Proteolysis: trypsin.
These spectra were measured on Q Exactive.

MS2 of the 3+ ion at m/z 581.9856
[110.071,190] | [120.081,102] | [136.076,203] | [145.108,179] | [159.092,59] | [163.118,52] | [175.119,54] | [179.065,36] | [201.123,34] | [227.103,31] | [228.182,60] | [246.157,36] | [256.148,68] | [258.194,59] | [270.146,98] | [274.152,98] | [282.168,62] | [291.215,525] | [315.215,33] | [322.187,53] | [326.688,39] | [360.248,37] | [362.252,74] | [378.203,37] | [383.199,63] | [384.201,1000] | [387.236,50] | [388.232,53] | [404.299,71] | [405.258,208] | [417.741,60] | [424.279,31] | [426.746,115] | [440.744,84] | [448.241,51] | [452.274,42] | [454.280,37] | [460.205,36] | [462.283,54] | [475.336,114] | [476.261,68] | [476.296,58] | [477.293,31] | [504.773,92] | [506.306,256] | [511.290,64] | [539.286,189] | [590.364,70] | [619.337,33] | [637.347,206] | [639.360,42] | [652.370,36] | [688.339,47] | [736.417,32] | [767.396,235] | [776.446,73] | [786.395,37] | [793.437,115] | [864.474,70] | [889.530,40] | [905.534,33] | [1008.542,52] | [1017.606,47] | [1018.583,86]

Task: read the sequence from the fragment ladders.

The neutral mass of the precursor (m/z 581.9856, 3+) is 1742.935 Da.

The y series is read from the C-terminus and starts from water plus a proton (19.018):
y1 291.215: +272.197 = K(+144.10)
y2 405.258: +114.043 = N
y3 506.306: +101.048 = T
y4 637.347: +131.041 = M
y5 736.417: +99.070 = V
y6 793.437: +57.020 = G
y7 864.474: +71.037 = A
Between the last y ion and the whole peptide (MH+): 879.47 = a gap (residues unknown)

b ladder from the N-terminus, baseline proton = 1.007:
b? 539.286: +538.279 = a gap (residues unknown)
b? 652.370: +113.084 = L/I
b? 767.396: +115.026 = D
b? 1008.542: +241.146 = a mass that would fit L/I + Q

The complement of y 864.474 lies 113.08 from b 767.396: L/I

These steps get as far as {538.279}LDLAGVMTNK[iTRAQ4plex], leaving the gaps open. L stands for leucine or isoleucine, which have the same mass.

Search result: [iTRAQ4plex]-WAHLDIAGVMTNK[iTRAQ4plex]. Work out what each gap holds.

Gap 538.279 -> [iTRAQ4plex]-WAH (538.277)
Peptide mass: 1742.938 Da (calculated).

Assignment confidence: 99%
Matched peaks: y1 +K[iTRAQ4plex] at 291.215, y2 +N at 405.258, y3 +T at 506.306, y4 +M at 637.347, y5 +V at 736.417, y6 +G at 793.437, y7 +A at 864.474, b3 +[iTRAQ4plex]-WAH at 539.286, b3 2+ at 270.146, b4 +L at 652.370, b4 2+ at 326.688, b5 +D at 767.396, b5 2+ at 384.201, b6 2+ +I at 440.744, b7 2+ +A at 476.261, b8 +G at 1008.542, b8 2+ at 504.773, y2-NH3 at 388.232, y4-H2O at 619.337, a3 at 511.290, int AHL at 322.187, imm(H) at 110.071, imm(W) at 159.092, tag ion at 145.108